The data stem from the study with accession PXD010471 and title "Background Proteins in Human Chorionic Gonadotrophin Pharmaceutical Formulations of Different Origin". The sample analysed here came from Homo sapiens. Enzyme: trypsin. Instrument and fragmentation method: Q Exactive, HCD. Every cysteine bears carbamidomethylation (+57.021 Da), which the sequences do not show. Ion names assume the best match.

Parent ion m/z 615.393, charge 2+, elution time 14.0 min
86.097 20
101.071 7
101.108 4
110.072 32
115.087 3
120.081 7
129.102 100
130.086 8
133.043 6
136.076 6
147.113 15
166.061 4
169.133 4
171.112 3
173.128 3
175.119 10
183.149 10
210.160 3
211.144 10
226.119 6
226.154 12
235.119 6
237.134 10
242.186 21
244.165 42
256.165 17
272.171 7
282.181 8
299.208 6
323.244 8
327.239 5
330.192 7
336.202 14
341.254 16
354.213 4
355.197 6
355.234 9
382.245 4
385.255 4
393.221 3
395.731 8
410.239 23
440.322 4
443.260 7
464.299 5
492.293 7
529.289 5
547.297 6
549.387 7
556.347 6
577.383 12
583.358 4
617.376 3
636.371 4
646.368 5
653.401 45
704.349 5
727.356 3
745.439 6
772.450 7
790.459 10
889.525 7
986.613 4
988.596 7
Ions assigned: y1-H2O = 129.102, y6 = 653.401, y2 = 244.165, imm H = 110.072, int(PLAQ) = 410.239, b2 = 242.186, imm L/I = 86.097, b3 = 341.254, y1 = 147.113, int(VVH) = 336.202, y2-H2O = 226.154, b5 = 577.383, int(VH) = 237.134, int(PL-CO) = 183.149, y7 = 790.459, int(PL) = 211.144, int(PLA) = 282.181, b3-H2O = 323.244, y7++ = 395.731, y1-NH3 = 130.086, imm Q = 101.071, y4 = 443.260, y8 = 889.525, a5 = 549.387, y9 = 988.596, int(QP) = 226.119, y3-NH3 = 355.197, int(HP) = 235.119, y5 = 556.347, int(KVV) = 327.239, int(KVVH) = 464.299, y3-H2O = 354.213, b9 = 986.613, b4 = 440.322, b7-H2O++ = 385.255, y6-NH3 = 636.371, imm K = 101.108
Hits:
1) LKVVHPLAQPK	very strong, 99%
Protein: Pro-epidermal growth factor (EGF, P01133)
Residues: 295-305
Organism: Homo sapiens
Cleavage: one end was not made by the enzyme